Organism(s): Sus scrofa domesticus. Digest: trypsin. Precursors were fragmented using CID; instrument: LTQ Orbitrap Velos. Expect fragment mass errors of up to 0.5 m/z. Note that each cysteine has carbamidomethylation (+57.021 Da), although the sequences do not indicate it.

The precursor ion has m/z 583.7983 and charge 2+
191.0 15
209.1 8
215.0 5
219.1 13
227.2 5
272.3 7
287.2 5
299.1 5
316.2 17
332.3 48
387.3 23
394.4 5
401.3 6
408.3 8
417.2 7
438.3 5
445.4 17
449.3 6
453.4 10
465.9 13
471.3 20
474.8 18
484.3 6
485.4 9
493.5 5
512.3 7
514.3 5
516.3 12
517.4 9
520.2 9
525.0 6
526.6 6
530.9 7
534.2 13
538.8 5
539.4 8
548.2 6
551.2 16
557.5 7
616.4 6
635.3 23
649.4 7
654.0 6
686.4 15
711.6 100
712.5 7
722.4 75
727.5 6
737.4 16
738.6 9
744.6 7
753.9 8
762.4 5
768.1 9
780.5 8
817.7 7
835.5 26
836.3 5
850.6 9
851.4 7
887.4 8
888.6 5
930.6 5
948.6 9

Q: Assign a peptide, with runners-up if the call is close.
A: AFLLSTM(ox)PDR
ID confidence: almost certain, 99%

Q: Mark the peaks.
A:
387.3 → y(3)
534.2 → y(4)
635.3 → y(5)
722.4 → y(6)
835.5 → y(7)
948.6 → y(8)
474.8 → y(8)++
219.1 → b(2)
332.3 → b(3)
445.4 → b(4)
780.5 → b(7)
272.3 → y(2)-H2O
516.3 → y(4)-H2O
930.6 → y(8)-H2O
514.3 → b(5)-H2O
762.4 → b(7)-H2O
191.0 → a(2)
836.3 → y(7) isotope

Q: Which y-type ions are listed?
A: y3, y4, y5, y6, y7 and y8.